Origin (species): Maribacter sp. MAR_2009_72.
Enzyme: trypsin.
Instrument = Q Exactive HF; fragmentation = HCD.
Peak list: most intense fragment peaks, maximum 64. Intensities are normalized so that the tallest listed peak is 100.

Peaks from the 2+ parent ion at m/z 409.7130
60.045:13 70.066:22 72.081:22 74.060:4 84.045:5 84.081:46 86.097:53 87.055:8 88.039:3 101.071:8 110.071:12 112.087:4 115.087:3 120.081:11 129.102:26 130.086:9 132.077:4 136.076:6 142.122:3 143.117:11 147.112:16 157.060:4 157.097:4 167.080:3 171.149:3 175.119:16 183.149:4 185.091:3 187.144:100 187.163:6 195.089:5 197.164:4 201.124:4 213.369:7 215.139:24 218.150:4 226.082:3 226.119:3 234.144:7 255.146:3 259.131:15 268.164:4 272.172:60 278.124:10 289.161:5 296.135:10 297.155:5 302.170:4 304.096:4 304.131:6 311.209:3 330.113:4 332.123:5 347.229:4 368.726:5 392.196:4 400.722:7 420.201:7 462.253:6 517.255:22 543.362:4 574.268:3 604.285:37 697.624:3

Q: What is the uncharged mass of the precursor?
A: The calculation (m/z − 1.00728) × 2 returns 817.411 Da.

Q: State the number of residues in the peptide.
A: Length: 8 residues.

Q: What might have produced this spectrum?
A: TISPMGGR
Confidence in the match: 98%
Alternatives: none in contention

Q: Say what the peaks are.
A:
| m/z | ion |
|---|---|
| 60.05 | imm S |
| 70.07 | imm P |
| 74.06 | a1 |
| 86.10 | imm L/I |
| 112.09 | imm R-NH3 |
| 157.10 | internal SP-CO |
| 167.08 | internal SP-H2O |
| 175.12 | y1 |
| 185.09 | internal SP |
| 187.14 | a2 |
| 201.12 | internal IS |
| 215.14 | b2 |
| 259.13 | y5^2 |
| 289.16 | y3 |
| 302.17 | b3 |
| 420.20 | y4 |
| 517.26 | y5 |
| 604.29 | y6 |

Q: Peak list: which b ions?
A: b2 and b3.

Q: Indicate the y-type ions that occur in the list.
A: y1, y3, y4, y5 and y6.

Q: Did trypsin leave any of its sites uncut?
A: The peptide contains none.

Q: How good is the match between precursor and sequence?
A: The deviation from the calculated m/z of 409.7131 is -0.2 ppm.